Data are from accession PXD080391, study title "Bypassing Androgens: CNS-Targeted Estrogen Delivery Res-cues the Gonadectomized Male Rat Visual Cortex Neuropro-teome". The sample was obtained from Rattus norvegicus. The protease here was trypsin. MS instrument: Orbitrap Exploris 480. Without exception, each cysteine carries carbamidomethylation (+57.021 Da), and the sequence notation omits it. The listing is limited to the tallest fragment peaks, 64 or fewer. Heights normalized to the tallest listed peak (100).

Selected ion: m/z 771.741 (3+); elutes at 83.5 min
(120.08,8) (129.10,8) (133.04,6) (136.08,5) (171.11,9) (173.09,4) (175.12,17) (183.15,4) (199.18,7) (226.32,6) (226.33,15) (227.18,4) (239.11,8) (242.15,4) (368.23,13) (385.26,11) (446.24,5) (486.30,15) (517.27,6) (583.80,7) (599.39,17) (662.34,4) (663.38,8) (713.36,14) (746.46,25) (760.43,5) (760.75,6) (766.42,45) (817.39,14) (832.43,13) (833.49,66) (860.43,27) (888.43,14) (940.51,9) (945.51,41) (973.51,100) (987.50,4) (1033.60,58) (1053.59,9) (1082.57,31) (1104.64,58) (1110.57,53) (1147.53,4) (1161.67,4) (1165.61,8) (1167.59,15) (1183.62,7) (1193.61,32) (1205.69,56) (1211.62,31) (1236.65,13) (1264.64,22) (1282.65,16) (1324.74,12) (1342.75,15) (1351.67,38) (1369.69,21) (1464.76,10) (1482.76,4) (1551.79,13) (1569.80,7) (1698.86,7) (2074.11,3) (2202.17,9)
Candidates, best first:
#1 LLGDQKVDAILCVAGGWAGGNAK | probable, 90%
PTMs: only the fixed ones; Molecular formula: C101H165N29O31S; Theoretical neutral mass: 2312.1947 Da; Share of listed intensity explained: 8%; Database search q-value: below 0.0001; Protein's organism: Rattus norvegicus; Stretches of unproven order: G3-A9, G15-W17, G19-K23
Marked peaks:
(120.08,8)[?] (129.10,8)[y1-H2O] (133.04,6)[Imm-C(cam)] (136.08,5)[?] (171.11,9)[?] (173.09,4)[?] (175.12,17)[?] (183.15,4)[?] (199.18,7)[a2] (226.32,6)[?] (226.33,15)[?] (227.18,4)[b2] (239.11,8)[?] (242.15,4)[?] (368.23,13)[?] (385.26,11)[?] (446.24,5)[y5] (486.30,15)[?] (517.27,6)[y6] (583.80,7)[?] (599.39,17)[?] (662.34,4)[?] (663.38,8)[?] (713.36,14)[?] (746.46,25)[?] (760.43,5)[?] (760.75,6)[?] (766.42,45)[?] (817.39,14)[y9] (832.43,13)[?] (833.49,66)[?] (860.43,27)[?] (888.43,14)[y10] (940.51,9)[b9] (945.51,41)[?] (973.51,100)[?] (987.50,4)[y11] (1033.60,58)[?] (1053.59,9)[b10] (1082.57,31)[?] (1104.64,58)[?] (1110.57,53)[?] (1147.53,4)[y12] (1161.67,4)[?] (1165.61,8)[?] (1167.59,15)[?] (1183.62,7)[?] (1193.61,32)[?] (1205.69,56)[?] (1211.62,31)[?] (1236.65,13)[?] (1264.64,22)[?] (1282.65,16)[?] (1324.74,12)[?] (1342.75,15)[?] (1351.67,38)[?] (1369.69,21)[?] (1464.76,10)[?] (1482.76,4)[?] (1551.79,13)[?] (1569.80,7)[?] (1698.86,7)[?] (2074.11,3)[?] (2202.17,9)[?]
Probable co-eluting peptide: LGAAERDFIHTASLSFLTPLR, charge 3, m/z 772.42; its peaks: b2 171.11, y1 175.12, b3 242.15, y3 385.26, y4 486.30, y5 599.39, b7 713.36, y6 746.46, y7 833.49, b8 860.43, b9 973.51, y9 1033.60, y10 1104.64, b10 1110.57, y11 1205.69, b11 1211.62, b12 1282.65, y12 1342.75, b13 1369.69, b14 1482.76, b15 1569.80, y18 2074.11, y20 2202.17